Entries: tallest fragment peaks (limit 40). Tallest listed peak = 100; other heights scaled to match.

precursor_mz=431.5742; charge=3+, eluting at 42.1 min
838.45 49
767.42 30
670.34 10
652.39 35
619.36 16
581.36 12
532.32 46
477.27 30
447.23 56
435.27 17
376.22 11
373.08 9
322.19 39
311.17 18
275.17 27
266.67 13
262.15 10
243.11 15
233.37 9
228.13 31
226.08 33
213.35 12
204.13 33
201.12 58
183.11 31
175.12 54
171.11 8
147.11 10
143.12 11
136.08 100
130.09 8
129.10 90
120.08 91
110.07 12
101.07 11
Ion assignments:
175.12: y1 +R
581.36: y5
652.39: y6 +A
767.42: y7 +D
838.45: y8 +A
228.13: b2 +LN
243.11: internal-NGA
110.07: immonium H
Ranking:
- LNGAVADAAHVVR (very high)
Mass error: +0.8 ppm; Bond coverage: 6 of 12; Observed mass: 1291.701 Da

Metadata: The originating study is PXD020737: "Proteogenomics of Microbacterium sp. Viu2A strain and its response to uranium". Species sampled: Microbacterium sp. The proteins underwent trypsin digestion. Instrument: Q Exactive HF.